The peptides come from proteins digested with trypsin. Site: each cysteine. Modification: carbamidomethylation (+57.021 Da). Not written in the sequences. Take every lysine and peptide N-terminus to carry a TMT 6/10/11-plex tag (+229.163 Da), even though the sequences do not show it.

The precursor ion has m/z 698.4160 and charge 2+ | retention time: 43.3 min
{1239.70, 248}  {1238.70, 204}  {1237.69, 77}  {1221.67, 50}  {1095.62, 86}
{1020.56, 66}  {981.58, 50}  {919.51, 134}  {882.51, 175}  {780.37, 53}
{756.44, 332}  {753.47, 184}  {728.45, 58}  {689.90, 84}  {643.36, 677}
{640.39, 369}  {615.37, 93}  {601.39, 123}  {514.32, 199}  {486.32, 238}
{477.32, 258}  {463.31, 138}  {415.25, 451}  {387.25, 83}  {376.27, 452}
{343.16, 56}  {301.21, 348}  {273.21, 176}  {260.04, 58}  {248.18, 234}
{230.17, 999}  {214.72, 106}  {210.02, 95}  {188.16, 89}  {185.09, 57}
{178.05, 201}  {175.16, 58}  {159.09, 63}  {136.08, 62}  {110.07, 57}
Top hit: ANVEIYTK, 99%
Molecular formula: C58[13C]8H108N12[15N]2O18 | Monoisotopic mass: 1394.8175 Da | Matched intensity: 75%
Peak identities: 230.17 -> cleaved tag; 643.36 -> b4+; 376.27 -> y1+; 415.25 -> b2+; 640.39 -> y3+; 301.21 -> b1+; 756.44 -> b5+; 477.32 -> y2+; 486.32 -> a3+; 514.32 -> b3+; 753.47 -> y4+; 273.21 -> a1+; 882.51 -> y5+; 919.51 -> b6+; 615.37 -> a4+; 1095.62 -> y7+; 689.90 -> p-NH3++; 387.25 -> a2+; 1020.56 -> b7+; 136.08 -> imm(Y); 728.45 -> a5+; 343.16 -> internal NVE; 981.58 -> y6+